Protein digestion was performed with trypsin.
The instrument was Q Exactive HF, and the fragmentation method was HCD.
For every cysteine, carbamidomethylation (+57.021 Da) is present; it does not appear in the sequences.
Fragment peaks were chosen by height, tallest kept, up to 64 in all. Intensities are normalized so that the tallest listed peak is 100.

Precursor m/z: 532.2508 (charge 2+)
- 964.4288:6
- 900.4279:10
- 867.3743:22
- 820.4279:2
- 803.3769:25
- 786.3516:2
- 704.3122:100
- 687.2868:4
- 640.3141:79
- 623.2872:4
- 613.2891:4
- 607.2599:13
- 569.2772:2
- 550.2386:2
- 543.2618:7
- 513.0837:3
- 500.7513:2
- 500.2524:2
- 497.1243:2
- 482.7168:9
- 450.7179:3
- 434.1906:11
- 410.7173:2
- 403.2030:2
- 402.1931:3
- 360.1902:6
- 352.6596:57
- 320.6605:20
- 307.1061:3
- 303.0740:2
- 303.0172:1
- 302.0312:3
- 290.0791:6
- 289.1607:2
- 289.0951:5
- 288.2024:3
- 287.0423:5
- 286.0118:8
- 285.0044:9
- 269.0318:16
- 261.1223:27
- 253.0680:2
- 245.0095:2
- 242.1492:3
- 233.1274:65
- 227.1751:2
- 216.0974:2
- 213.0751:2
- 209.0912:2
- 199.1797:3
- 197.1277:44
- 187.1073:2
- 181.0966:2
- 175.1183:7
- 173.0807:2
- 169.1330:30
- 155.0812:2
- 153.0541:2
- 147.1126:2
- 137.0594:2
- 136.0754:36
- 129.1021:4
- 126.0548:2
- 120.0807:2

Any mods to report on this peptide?
Yes. Present: oxidation on M6.

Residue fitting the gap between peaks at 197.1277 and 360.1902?
Observed difference: 163.0625. Matching residue: tyrosine (Y). Residue mass: 163.0633.

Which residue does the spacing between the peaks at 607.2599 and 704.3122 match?
A difference of 97.0523 is observed; it matches proline (P), residue mass 97.0528.

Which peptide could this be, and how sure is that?
VPYPGM[Oxidation]NNR (firm)

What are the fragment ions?
Imm-Y	136.0754
int. PG	155.0812
a2	169.1330
y1	175.1183
b2	197.1277
int. PY-CO	233.1274
int. PY	261.1223
y2	289.1607
y6-CH4SO(2+)	320.6605
y6(2+)	352.6596
b3	360.1902
y7-CH4SO(2+)	402.1931
y3	403.2030
y7(2+)	434.1906
y8-CH4SO(2+)	450.7179
y8(2+)	482.7168
precursor-CH4SO(2+)	500.2524
precursor-CH4SO(2+) M+1	500.7513
y5-CH4SO	543.2618
y4	550.2386
y5	607.2599
y6-CH4SO	640.3141
y6-NH3	687.2868
y6	704.3122
y7-CH4SO	803.3769
y7	867.3743
y8-CH4SO	900.4279
y8	964.4288

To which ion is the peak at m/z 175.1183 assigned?
The ion observed at m/z 175.1183 is y1. It represents the last residue (R), charge 1+.

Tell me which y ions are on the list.
y1, y2, y3, y4, y5, y6, y7 and y8.

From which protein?
Tyrosine-protein kinase Fyn (FYN, P06241), residues 465 to 473.

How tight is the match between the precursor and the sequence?
Error -4.3 ppm vs. calculated m/z 532.2531.